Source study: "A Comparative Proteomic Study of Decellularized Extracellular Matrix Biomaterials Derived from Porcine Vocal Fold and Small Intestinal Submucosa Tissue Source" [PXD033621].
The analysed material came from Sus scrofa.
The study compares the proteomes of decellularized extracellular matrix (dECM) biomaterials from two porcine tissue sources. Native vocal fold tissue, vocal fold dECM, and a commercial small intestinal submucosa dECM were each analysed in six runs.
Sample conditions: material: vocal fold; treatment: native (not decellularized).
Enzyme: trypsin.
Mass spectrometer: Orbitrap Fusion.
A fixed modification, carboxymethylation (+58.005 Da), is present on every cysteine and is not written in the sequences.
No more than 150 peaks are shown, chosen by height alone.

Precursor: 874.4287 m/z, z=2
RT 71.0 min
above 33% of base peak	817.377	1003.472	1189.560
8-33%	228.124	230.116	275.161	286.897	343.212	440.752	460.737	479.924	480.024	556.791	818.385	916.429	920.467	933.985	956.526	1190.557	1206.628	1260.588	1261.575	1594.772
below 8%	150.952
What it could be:
1) TSVSLAWSVPQDEGGSK (high)
Mods: none; Formula: C75H118N20O28; Calculated monoisotopic mass: 1746.8424 Da; Error: +0.2 ppm; Bonds covered: 5 of 16; Neutral mass: 1746.843 Da
Assignments: 817.377 -> y8, 818.385 -> y8 iso1, 916.429 -> y9, 1003.472 -> y10, 1189.560 -> y11, 1190.557 -> y11 iso1, 1260.588 -> y12